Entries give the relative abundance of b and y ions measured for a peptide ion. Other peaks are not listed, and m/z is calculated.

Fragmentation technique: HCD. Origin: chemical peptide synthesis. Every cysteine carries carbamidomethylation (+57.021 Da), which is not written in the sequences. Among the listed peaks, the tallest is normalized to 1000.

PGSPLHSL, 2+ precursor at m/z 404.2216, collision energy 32
710.383 <260> <y7+>
653.362 <90> <y6+>
589.309 <40> <b6+>
566.330 <280> <y5+>
469.277 <50> <y4+>
452.250 <420> <b5+>
356.193 <530> <y3+>
339.166 <130> <b4+>
338.674 <140> <b7++>
295.158 <290> <b6++>
283.668 <30> <y5++>
242.114 <340> <b3+>
219.134 <170> <y2+>
155.081 <390> <b2+>
132.102 <90> <y1+>
110.071 <1000> <H immonium>

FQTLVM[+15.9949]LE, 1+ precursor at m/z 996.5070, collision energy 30
849.439 <110> <y7+>
736.370 <130> <b6+>
721.380 <60> <y6+>
589.334 <220> <b5+>
507.248 <170> <y4+>
490.266 <240> <b4+>
408.180 <600> <y3+>
377.182 <780> <b3+>
276.134 <1000> <b2+>

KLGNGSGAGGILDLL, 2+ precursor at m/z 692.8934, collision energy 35
1253.685 <30> <b14+>
1140.601 <940> <b13+>
1025.574 <190> <b12+>
912.490 <1000> <b11+>
799.406 <930> <b10+>
742.384 <120> <b9+>
685.363 <210> <b8+>
614.326 <50> <b7+>
570.804 <100> <b13++>
557.304 <90> <b6+>
513.291 <30> <b12++>
473.297 <20> <y4+>
470.272 <40> <b5+>
456.749 <110> <b11++>
413.251 <40> <b4+>
400.206 <100> <b10++>
371.696 <20> <b9++>
360.213 <40> <y3+>
299.208 <30> <b3+>
245.186 <510> <y2+>
242.186 <60> <b2+>
132.102 <130> <y1+>

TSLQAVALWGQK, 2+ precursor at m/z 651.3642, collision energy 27
1113.641 <130> <y10+>
1000.557 <480> <y9+>
970.536 <30> <b9+>
872.499 <1000> <y8+>
801.462 <590> <y7+>
784.456 <30> <b8+>
702.393 <660> <y6+>
671.372 <30> <b7+>
631.356 <220> <y5+>
600.335 <60> <b6+>
557.324 <140> <y10++>
518.272 <280> <y4+>
501.267 <140> <b5+>
500.782 <80> <y9++>
430.230 <130> <b4+>
332.193 <210> <y3+>
302.171 <60> <b3+>
275.171 <20> <y2+>
189.087 <160> <b2+>
147.113 <60> <y1+>

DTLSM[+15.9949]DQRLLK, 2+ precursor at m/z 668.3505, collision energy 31
1189.588 <385> <b10+>
1119.619 <154> <y9+>
1076.504 <308> <b9+>
1006.535 <923> <y8+>
963.420 <154> <b8+>
919.503 <308> <y7+>
772.468 <385> <y6+>
657.441 <692> <y5+>
610.837 <461> <y10++>
560.313 <692> <y9++>
538.756 <154> <b9++>
529.382 <154> <y4+>
503.771 <769> <y8++>
482.214 <461> <b8++>
460.255 <77> <y7++>
417.198 <154> <b4+>
330.166 <154> <b3+>
260.197 <385> <y2+>
217.082 <692> <b2+>
147.113 <1000> <y1+>

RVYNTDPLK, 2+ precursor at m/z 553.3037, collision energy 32
959.495 <110> <b8+>
846.410 <40> <b7+>
749.358 <1000> <b6+>
634.331 <30> <b5+>
533.283 <30> <b4+>
423.709 <50> <b7++>
357.250 <380> <y3+>
317.669 <20> <b5++>
260.197 <80> <y2+>
147.113 <220> <y1+>

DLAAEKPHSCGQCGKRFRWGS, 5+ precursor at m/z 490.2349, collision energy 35
910.415 <530> <y15++>
861.889 <190> <y14++>
793.359 <620> <y13++>
749.843 <270> <y12++>
716.671 <370> <y18+++>
692.992 <390> <y17+++>
669.828 <310> <y11++>
652.320 <30> <y5+>
649.977 <460> <y16+++>
641.317 <70> <y10++>
628.330 <30> <b6+>
607.279 <1000> <y15+++>
577.288 <250> <y9++>
574.928 <370> <y14+++>
529.242 <220> <y13+++>
500.235 <50> <b5+>
497.272 <110> <y8++>
468.762 <50> <y7++>
371.193 <20> <b4+>
300.155 <120> <b3+>
229.118 <620> <b2+>
106.050 <400> <y1+>